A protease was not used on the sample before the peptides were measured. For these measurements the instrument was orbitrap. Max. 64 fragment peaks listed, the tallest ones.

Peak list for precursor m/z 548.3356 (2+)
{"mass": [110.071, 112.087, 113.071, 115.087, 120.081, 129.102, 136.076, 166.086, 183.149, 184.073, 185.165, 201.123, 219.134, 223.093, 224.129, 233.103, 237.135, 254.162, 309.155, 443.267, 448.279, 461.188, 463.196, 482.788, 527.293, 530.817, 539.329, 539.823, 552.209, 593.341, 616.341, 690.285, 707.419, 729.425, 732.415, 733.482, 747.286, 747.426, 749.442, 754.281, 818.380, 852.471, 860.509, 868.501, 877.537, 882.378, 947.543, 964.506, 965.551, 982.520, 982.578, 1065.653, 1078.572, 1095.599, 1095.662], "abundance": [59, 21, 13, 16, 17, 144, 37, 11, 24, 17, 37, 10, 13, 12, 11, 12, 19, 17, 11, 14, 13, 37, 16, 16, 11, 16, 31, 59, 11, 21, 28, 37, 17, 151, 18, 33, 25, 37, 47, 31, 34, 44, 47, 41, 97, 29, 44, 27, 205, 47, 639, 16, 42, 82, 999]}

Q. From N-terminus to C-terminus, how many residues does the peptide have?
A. 9 residues in total.

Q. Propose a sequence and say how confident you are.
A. LPRPERKSI
How sure: 99%

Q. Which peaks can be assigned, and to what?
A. 112.087 [R-NH3 immonium], 183.149 [a2], 201.123 [y2-H2O], 219.134 [y2], 254.162 [internal PR], 443.267 [y7++], 482.788 [b8++], 539.329 [precursor-H2O++], 539.823 [precursor-NH3++], 593.341 [b5], 729.425 [y6], 732.415 [b6-NH3], 749.442 [b6], 860.509 [b7-NH3], 868.501 [y7-NH3], 877.537 [b7], 947.543 [b8-NH3], 965.551 [y8-NH3], 982.578 [y8], 1095.662 [precursor]

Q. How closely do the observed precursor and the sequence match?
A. The calculated m/z comes out at 548.3353, for an error of +0.6 ppm.